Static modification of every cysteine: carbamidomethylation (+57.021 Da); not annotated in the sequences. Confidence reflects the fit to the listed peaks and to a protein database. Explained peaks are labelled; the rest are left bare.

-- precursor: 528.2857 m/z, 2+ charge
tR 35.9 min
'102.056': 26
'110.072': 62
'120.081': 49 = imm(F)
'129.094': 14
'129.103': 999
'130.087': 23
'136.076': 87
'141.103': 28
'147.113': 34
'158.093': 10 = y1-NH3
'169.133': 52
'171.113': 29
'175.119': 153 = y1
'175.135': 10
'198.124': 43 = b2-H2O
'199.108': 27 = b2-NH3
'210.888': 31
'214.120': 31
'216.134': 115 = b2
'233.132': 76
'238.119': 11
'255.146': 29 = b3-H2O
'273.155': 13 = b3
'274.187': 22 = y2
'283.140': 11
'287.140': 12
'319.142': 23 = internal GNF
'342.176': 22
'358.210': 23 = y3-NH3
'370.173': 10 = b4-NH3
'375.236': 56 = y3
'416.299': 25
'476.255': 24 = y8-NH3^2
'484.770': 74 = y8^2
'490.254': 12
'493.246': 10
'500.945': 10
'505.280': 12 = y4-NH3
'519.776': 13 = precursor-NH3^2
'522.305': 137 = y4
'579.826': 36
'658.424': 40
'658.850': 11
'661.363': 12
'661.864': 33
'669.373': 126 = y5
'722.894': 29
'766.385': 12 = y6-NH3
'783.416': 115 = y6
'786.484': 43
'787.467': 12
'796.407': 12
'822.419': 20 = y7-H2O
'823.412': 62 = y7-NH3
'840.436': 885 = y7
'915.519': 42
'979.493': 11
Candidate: SKGNFFTVR
Est. probability: 0.99
Close rivals: none
PTMs: none | Molecular formula: C48H74N14O13 | Theoretical neutral mass: 1054.5560 Da | Mass error: +0.8 ppm | Matched intensity: 52% | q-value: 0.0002 | Species: Clostridioides difficile | Neutral mass: 1054.557 Da | Order not fixed by the main ion series: none

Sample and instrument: Organism: Clostridioides difficile 630. Sample conditions: strain: 630; material: spores; extract: total spore proteins, urea 8 M. Enzyme used for proteolysis: trypsin. Tandem mass spectra were obtained on Q Exactive HF by means of HCD fragmentation.